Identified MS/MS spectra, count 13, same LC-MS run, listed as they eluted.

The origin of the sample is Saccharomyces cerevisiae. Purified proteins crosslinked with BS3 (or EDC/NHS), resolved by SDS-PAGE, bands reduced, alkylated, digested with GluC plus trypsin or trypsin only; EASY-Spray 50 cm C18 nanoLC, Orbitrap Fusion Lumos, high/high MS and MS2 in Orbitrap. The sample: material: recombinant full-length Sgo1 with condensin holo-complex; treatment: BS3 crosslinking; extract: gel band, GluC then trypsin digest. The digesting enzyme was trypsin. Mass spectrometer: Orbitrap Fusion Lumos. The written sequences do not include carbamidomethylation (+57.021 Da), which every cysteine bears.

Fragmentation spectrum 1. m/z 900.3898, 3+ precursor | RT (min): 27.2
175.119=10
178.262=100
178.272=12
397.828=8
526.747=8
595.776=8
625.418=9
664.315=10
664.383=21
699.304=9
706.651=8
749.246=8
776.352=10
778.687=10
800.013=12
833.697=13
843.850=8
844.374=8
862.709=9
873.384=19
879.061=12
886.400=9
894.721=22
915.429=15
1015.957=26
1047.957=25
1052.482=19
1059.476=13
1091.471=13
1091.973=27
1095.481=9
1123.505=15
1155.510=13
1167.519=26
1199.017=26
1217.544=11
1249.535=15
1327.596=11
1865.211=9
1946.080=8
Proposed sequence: NSTSGASPYM[Oxidation]HSHHHHGQGHSHHR - 0.90
Matched intensity: 43%
Bonds covered: 9 of 23
Order not shown by the fragments: N1-S2, G5-A6, P8-M10, H11-H15, G17-H23
Peak labels: 175.119 y1; 526.747 y9++; 844.374 y14++; 894.721 precursor-NH3+++; 915.429 y8; 1015.957 y17-CH4SO++; 1047.957 y17++; 1052.482 y9; 1059.476 y18-CH4SO++; 1091.471 y18++; 1091.973 y18++ 13C; 1123.505 y20-CH4SO++; 1155.510 y20++; 1199.017 y21++; 1217.544 y22-CH4SO++; 1249.535 y22++

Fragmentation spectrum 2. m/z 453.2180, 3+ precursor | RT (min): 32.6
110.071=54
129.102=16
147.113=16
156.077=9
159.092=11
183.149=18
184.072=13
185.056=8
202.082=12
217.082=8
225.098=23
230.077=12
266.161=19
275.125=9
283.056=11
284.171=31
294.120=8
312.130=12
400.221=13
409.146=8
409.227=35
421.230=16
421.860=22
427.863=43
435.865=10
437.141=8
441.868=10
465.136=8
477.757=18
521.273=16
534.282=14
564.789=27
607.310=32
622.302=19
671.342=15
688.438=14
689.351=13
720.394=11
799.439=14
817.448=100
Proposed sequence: NDSSHPIWHHK - 0.99
Matched intensity: 70%
Bonds covered: 10 of 10
Order not shown by the fragments: none
Peak labels: 110.071 immonium H; 129.102 y1-H2O; 147.113 y1; 159.092 immonium W; 202.082 a2; 225.098 int(SH); 230.077 b2; 266.161 y2-H2O; 275.125 int(HH); 284.171 y2; 294.120 int(SSH-H2O); 312.130 int(SSH); 409.227 y6++; 421.230 y3; 477.757 y7++; 521.273 y8++; 534.282 int(HPIW); 564.789 y9++; 607.310 y4; 622.302 y10++; 671.342 int(PIWHH); 720.394 y5; 817.448 y6

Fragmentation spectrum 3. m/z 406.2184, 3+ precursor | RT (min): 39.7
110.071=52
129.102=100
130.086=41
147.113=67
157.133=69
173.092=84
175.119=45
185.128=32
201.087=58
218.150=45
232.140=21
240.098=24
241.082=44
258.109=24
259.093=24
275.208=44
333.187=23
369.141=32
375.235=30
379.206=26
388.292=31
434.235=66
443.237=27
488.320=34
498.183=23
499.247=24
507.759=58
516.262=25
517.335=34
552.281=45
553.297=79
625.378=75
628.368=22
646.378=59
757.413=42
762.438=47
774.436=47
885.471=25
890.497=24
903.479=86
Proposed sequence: LAEEQEELKK - 0.99
Matched intensity: 63%
Bonds covered: 9 of 9
Order not shown by the fragments: none
Peak labels: 129.102 y1-H2O; 130.086 y1-NH3; 147.113 y1; 157.133 a2; 173.092 int(AE-CO); 185.128 b2; 201.087 int(AE); 240.098 int(EQ-H2O); 241.082 int(EE-H2O); 258.109 int(EQ); 259.093 int(EE); 275.208 y2; 379.206 y6-NH3++; 388.292 y3; 443.237 y7-H2O++; 507.759 y8-H2O++; 517.335 y4; 552.281 y9++; 628.368 y5-H2O; 646.378 y5; 757.413 y6-NH3; 774.436 y6; 885.471 y7-H2O; 903.479 y7

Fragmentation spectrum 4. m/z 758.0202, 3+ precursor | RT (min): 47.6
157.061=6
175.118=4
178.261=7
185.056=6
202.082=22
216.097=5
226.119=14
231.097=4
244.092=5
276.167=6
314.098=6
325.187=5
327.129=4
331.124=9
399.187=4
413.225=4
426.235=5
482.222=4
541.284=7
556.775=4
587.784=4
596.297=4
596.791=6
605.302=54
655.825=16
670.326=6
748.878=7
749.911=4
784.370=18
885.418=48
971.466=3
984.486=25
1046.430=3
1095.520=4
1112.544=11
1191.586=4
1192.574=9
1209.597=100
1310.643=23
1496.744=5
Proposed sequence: SNENTTESVTPQVTNEQHTR - 0.99
Matched intensity: 93%
Bonds covered: 14 of 19
Order not shown by the fragments: S1-N2, N4-E7, S8-V9
Peak labels: 175.118 y1; 185.056 b2-NH3; 202.082 b2; 216.097 int(NT); 226.119 int(PQ); 231.097 int(TE); 244.092 int(NE); 276.167 y2; 314.098 b3-NH3; 325.187 int(PQV); 331.124 b3; 413.225 y3; 426.235 int(VTPQ); 541.284 y4; 556.775 y9++; 596.297 y10-H2O++; 596.791 y10-NH3++; 605.302 y10++; 655.825 y11++; 670.326 y5; 748.878 y13++; 784.370 y6; 885.418 y7; 971.466 y17++; 984.486 y8; 1046.430 b10-NH3; 1095.520 y9-NH3; 1112.544 y9; 1191.586 y10-H2O; 1192.574 y10-NH3; 1209.597 y10; 1310.643 y11; 1496.744 y13

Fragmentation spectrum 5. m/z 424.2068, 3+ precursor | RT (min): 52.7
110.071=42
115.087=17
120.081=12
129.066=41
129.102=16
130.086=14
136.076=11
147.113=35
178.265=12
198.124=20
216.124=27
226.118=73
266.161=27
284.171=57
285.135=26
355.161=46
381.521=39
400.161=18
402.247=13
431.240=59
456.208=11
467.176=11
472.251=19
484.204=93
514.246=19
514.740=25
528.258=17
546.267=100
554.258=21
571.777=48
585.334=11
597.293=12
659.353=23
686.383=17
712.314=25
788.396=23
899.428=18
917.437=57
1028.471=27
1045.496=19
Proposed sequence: GAPQEEIDFHK - 0.99
Matched intensity: 87%
Bonds covered: 9 of 10
Order not shown by the fragments: G1-A2
Peak labels: 110.071 immonium H; 120.081 immonium F; 129.066 b2; 129.102 y1-H2O; 130.086 y1-NH3; 147.113 y1; 198.124 a3; 216.124 y3++; 226.118 b3; 266.161 y2-H2O; 284.171 y2; 285.135 int(FH); 355.161 int(PQE); 381.521 y9+++; 400.161 int(DFH); 431.240 y3; 484.204 int(PQEE); 514.246 y8-H2O++; 514.740 y8-NH3++; 528.258 y4-H2O; 546.267 y4; 571.777 y9++; 659.353 y5; 712.314 int(PQEEID); 788.396 y6; 899.428 y7-H2O; 917.437 y7; 1028.471 y8-NH3; 1045.496 y8

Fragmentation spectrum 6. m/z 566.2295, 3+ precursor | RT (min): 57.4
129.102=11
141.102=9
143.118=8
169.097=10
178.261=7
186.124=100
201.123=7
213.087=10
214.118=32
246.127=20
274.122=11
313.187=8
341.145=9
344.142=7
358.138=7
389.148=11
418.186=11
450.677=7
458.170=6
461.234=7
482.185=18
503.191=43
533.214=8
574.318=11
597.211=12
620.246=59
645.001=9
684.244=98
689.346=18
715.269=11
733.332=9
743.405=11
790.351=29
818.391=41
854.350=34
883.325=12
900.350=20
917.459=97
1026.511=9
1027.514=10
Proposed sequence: CLDNPDQGISDM[Oxidation]CR - 0.99
Matched intensity: 48%
Bonds covered: 9 of 13
Order not shown by the fragments: C1-L2, P5-D6, M12-R14
Peak labels: 246.127 a2; 274.122 b2; 341.145 int(PDQ); 389.148 b3; 418.186 y3-CH4SO; 482.185 y3; 503.191 b4; 533.214 y4-CH4SO; 597.211 y4; 620.246 y5-CH4SO; 684.244 y5; 715.269 b6; 733.332 y6-CH4SO; 790.351 y7-CH4SO; 854.350 y7; 883.325 b8-NH3; 900.350 b8

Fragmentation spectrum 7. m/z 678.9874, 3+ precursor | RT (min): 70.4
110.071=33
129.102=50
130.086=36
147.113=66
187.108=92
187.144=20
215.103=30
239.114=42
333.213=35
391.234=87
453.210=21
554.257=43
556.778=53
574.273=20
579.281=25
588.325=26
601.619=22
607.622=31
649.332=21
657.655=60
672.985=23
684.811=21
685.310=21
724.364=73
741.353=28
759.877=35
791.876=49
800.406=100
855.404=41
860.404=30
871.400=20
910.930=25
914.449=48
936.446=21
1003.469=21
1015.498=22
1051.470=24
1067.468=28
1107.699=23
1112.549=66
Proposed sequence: DVTHTLGM[Oxidation]LDDNKMDSVK - 0.98
Matched intensity: 64%
Bonds covered: 12 of 17
Order not shown by the fragments: D1-V2, D11-K13, M14-D15, S16-V17
Peak labels: 110.071 immonium H; 129.102 y1-H2O; 130.086 y1-NH3; 147.113 y1; 187.108 a2; 215.103 b2; 239.114 int(TH); 333.213 y3; 453.210 b4; 554.257 b5; 574.273 y10-NH3++; 579.281 y5; 607.622 y16+++; 649.332 b6-H2O; 657.655 precursor-CH4SO+++; 672.985 precursor-H2O+++; 684.811 y12++; 685.310 y12++ 13C; 724.364 b7; 741.353 y13++; 759.877 y14-CH4SO++; 791.876 y14++; 860.404 y15++; 871.400 b8; 910.930 y16++; 936.446 y8; 1051.470 y9

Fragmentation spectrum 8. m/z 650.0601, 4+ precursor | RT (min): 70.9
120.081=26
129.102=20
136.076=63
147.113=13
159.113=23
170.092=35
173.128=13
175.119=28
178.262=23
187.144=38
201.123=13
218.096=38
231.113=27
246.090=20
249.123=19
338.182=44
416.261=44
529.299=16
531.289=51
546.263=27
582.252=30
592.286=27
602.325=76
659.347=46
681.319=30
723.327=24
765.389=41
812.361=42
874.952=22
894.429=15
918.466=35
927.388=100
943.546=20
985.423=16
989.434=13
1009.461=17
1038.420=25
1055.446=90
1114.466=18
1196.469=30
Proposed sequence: EFTTM[Oxidation]LHSGKPLTEDEYADLQR - 0.90
Matched intensity: 33%
Bonds covered: 7 of 21
Order not shown by the fragments: E1-E14, L20-Q21
Peak labels: 120.081 immonium F; 136.076 immonium Y; 175.119 y1; 249.123 a2; 338.182 int(LHS); 416.261 y3; 531.289 y4; 602.325 y5; 765.389 y6; 894.429 y7; 1009.461 y8

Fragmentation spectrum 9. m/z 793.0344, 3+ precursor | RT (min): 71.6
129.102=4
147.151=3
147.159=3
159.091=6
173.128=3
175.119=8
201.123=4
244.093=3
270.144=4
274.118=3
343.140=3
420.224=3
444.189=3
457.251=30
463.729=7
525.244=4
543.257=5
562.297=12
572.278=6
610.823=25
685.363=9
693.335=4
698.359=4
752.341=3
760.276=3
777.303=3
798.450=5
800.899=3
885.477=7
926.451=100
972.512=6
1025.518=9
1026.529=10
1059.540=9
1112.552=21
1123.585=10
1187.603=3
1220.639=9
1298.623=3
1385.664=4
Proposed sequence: DSNNSSATPASSAQSSSILDPANR - 0.90
Matched intensity: 26%
Bonds covered: 10 of 23
Order not shown by the fragments: D1-T8, P9-A13, P21-N23
Peak labels: 175.119 y1; 270.144 int(ATP); 457.251 y4; 572.278 y5; 685.363 y6; 760.276 b8-NH3; 777.303 b8; 798.450 y7; 800.899 y16++; 885.477 y8; 972.512 y9; 1059.540 y10; 1187.603 y11

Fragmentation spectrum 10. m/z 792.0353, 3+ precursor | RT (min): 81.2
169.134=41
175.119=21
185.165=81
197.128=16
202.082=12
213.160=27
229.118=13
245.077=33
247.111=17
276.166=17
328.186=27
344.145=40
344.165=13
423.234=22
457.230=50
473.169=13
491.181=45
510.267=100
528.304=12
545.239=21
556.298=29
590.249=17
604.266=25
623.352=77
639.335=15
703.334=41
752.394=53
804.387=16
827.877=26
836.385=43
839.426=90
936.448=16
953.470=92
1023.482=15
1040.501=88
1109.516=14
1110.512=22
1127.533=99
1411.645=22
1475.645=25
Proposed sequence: VIDEVM[Oxidation]PVSNM[Oxidation]SSNSEISFTR - 0.99
Matched intensity: 96%
Bonds covered: 16 of 20
Order not shown by the fragments: V1-I2, P7-V8, S9-M11
Peak labels: 169.134 int(PV-CO); 175.119 y1; 185.165 a2; 197.128 int(PV); 202.082 int(SN); 213.160 b2; 229.118 int(ID); 245.077 int(DE); 247.111 int(VM[Oxidation]); 276.166 y2; 328.186 b3; 344.145 int(DEV); 344.165 int(VM[Oxidation]P); 423.234 y3; 457.230 b4; 491.181 int(DEVM[Oxidation]); 510.267 y4; 528.304 a5; 545.239 int(PVSNM[Oxidation]); 556.298 b5; 623.352 y5; 639.335 b6-CH4SO; 703.334 b6; 752.394 y6; 804.387 y15-CH4SO++; 827.877 y15-NH3++; 836.385 y15++; 839.426 y7; 936.448 y8-NH3; 953.470 y8; 1023.482 y9-NH3; 1040.501 y9; 1109.516 y10-H2O; 1110.512 y10-NH3; 1127.533 y10; 1411.645 y13-CH4SO; 1475.645 y13

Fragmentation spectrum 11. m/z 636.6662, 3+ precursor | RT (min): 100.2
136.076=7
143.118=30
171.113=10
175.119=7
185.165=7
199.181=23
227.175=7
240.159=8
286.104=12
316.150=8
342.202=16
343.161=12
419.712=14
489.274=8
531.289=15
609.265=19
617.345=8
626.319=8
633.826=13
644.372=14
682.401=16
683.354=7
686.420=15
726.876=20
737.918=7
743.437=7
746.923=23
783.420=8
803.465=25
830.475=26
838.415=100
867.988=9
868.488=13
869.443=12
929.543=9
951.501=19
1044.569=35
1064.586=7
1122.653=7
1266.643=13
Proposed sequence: GLGDLSVSDLLPHDNLSR - 0.99
Matched intensity: 53%
Bonds covered: 10 of 17
Order not shown by the fragments: G1-L2, G3-D4, S8-D9, P12-D14, N15-S17
Peak labels: 143.118 a2; 171.113 b2; 175.119 y1; 199.181 int(LL-CO); 227.175 int(LL); 316.150 int(DLS); 342.202 int(DLL); 343.161 b4; 419.712 y7++; 489.274 y4; 633.826 y11++; 683.354 y12++; 726.876 y13++; 783.420 y14++; 838.415 y7; 869.443 y16++; 951.501 y8; 1064.586 y9; 1266.643 y11

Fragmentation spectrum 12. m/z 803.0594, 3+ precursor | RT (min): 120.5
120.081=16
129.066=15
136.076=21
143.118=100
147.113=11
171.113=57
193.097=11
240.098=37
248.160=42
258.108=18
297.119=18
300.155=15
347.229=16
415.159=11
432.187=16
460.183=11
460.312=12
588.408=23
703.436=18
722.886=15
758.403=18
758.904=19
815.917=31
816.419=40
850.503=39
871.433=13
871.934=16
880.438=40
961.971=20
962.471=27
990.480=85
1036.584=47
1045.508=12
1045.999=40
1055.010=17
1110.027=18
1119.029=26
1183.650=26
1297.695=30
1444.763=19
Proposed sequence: AVEQGYEDAFNFWFDKLVTK - 0.99
Matched intensity: 91%
Bonds covered: 18 of 19
Order not shown by the fragments: A1-V2
Peak labels: 120.081 immonium F; 136.076 immonium Y; 143.118 a2; 147.113 y1; 171.113 b2; 240.098 int(EQ-H2O); 248.160 y2; 258.108 int(EQ); 300.155 b3; 347.229 y3; 460.312 y4; 588.408 y5; 703.436 y6; 722.886 y11++; 758.403 y12++; 758.904 y12++ 13C; 815.917 y13++; 816.419 y13++ 13C; 850.503 y7; 871.433 y14-H2O++; 871.934 y14-H2O++ 13C; 880.438 y14++; 961.971 y15++; 962.471 y15++ 13C; 990.480 y16++; 1036.584 y8; 1045.508 y17-H2O++; 1045.999 y17-NH3++; 1110.027 y18-H2O++; 1119.029 y18++; 1183.650 y9; 1297.695 y10; 1444.763 y11

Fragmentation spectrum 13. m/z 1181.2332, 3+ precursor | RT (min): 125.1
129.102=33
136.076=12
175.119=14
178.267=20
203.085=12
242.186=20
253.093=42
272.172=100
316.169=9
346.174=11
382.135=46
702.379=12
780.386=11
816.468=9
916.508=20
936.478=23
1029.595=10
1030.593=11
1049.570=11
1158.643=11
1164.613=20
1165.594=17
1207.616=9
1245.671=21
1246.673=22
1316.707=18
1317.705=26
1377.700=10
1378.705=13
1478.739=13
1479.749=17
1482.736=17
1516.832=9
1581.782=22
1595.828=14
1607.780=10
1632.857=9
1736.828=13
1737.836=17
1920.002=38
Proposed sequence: DHEPDLESQISKAEMEADSLASELTLAEQQVK - 0.90
Matched intensity: 37%
Bonds covered: 10 of 31
Order not shown by the fragments: D1-H2, P4-D18, S19-L20, T25-L26, E28-K32
Peak labels: 129.102 y1-H2O; 253.093 b2; 316.169 y5++; 382.135 b3; 702.379 y6; 916.508 y8; 1029.595 y9; 1030.593 y9 13C; 1158.643 y10; 1245.671 y11; 1246.673 y11 13C; 1316.707 y12; 1317.705 y12 13C; 1516.832 y14